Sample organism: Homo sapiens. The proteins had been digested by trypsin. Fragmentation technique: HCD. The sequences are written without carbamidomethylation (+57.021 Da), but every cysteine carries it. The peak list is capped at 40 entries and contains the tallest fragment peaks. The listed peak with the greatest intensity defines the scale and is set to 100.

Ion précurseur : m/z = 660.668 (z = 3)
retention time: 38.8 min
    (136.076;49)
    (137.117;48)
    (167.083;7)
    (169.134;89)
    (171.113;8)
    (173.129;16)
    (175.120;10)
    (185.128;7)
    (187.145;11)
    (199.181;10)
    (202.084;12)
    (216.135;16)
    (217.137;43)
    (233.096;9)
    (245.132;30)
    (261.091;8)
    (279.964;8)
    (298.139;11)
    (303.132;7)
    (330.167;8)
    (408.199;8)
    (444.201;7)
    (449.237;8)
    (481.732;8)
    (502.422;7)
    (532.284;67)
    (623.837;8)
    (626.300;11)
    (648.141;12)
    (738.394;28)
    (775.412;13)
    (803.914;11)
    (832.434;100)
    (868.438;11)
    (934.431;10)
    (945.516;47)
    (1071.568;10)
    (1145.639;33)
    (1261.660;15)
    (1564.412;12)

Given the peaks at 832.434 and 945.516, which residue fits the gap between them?
Taking the difference yields 113.082, in agreement with leucine or isoleucine (L/I), residue mass 113.084.

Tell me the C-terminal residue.
R = arginine.

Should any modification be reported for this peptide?
No reportable modification.

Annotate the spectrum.
832.434 -> y8, 532.284 -> y5, 945.516 -> y9, 217.137 -> a2, 1145.639 -> y11, 245.132 -> b2, 738.394 -> y14^2, 216.135 -> int. SK, 775.412 -> y7, 868.438 -> y16^2, 803.914 -> y15^2, 175.120 -> y1, 233.096 -> int. ME-CO, 261.091 -> int. ME, 171.113 -> int. LG, 408.199 -> y8-NH3^2

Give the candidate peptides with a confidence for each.
LMEMSKDSLLGDKGQTAR
Confidence in the match: almost certain, 99%

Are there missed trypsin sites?
2: after K6 and K13.

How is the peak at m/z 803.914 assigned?
The ion at m/z 803.914 is y15^2, corresponding to the last 15 residues (MSKDSLLGDKGQTAR), charge 2+.

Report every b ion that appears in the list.
b2.